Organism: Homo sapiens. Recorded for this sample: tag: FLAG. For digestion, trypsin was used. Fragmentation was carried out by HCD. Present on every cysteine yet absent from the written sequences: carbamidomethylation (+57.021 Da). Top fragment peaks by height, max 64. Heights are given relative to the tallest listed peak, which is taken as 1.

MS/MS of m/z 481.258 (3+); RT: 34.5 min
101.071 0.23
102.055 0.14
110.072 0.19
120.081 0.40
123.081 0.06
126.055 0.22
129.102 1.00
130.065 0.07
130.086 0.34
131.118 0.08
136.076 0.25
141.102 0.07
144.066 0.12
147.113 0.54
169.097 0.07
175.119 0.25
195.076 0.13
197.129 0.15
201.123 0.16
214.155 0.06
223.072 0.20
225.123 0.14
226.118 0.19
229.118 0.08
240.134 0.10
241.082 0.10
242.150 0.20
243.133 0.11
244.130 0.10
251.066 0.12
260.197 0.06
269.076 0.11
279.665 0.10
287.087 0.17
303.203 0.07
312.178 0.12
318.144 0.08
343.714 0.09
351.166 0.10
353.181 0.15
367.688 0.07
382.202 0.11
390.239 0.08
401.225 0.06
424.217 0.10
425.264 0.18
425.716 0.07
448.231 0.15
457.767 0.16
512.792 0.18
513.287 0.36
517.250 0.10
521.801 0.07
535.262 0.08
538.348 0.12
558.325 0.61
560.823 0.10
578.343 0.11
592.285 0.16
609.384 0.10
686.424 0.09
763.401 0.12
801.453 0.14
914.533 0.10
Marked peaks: 147.113 y_1 +K, 303.203 y_3 +GV, 390.239 y_4 +S, 558.325 y_6 +PA, 279.665 y_6 2+, 686.424 y_7 +K, 343.714 y_7 2+, 801.453 y_8 +D, 401.225 y_8 2+, 914.533 y_9 +L, 457.767 y_9 2+, 521.801 y_10 2+ +Q, 578.343 y_11 2+ +L, 287.087 b_2 +(ac)-ED, 129.102 y_1-H2O, 130.086 y_1-NH3, 512.792 y_10-H2O 2+, 513.287 y_10-NH3 2+, 269.076 b_2-H2O, 144.066 a_1, 226.118 internal-SGV-H2O, 244.130 internal-SGV, 101.071 imm Q, 102.055 imm E
Putative peptide: (ac)-EDLQLDKPASGVK (confidence 99%)
Formula: C62H104N16O23
Monoisotopic mass: 1440.7460 Da
Intensity explained: 50%
Bonds covered: 9 of 12
From protein: General transcription factor II-I (GTF2I, P78347)
Position in protein: 444-456
Measured neutral mass: 1440.752 Da
Order not shown by the fragments: E1-D2, P8-A9, G11-V12